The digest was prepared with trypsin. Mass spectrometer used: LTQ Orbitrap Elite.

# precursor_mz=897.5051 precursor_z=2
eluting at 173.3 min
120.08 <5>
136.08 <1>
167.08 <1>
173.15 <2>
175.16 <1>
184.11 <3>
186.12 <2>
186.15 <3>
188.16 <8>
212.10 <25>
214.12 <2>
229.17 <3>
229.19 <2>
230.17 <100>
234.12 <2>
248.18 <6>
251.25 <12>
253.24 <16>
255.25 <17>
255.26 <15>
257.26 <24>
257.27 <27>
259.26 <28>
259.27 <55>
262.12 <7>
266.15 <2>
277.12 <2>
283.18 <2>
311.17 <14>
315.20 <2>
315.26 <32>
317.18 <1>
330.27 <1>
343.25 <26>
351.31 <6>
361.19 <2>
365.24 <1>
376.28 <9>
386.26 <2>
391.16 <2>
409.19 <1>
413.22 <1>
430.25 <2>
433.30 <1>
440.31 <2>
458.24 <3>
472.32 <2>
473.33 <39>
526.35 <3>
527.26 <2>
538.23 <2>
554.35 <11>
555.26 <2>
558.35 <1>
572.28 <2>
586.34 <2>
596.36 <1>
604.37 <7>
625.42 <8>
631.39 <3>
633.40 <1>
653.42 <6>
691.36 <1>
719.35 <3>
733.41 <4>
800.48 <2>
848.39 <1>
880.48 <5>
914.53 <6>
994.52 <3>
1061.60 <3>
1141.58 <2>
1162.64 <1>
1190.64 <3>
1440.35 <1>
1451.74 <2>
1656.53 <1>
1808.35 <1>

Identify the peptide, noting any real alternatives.
[+229.1629]-LPNVFNFEMPK[+229.1629]
Estimated probability: 99%

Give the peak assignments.
Imm-F: 120.08
cleaved tag: 230.17
internal PNV: 311.17
a1: 315.26
b1: 343.25
internal NVF: 361.19
y1: 376.28
internal NFE: 391.16
internal FNF: 409.19
b2: 440.31
internal PNVF: 458.24
y2: 473.33
a3: 526.35
internal FNFE: 538.23
b3: 554.35
internal PNVFN: 572.28
y3: 604.37
a4: 625.42
b4: 653.42
internal PNVFNF: 719.35
y4: 733.41
b5: 800.48
y5: 880.48
b6: 914.53
y6: 994.52
b7: 1061.60
y7: 1141.58
b8: 1190.64

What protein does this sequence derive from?
Ganglioside GM2 activator (MGAL_10B020511, A0A8B6ECJ2), residues 20 to 30.

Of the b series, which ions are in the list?
b1, b2, b3, b4, b5, b6, b7 and b8.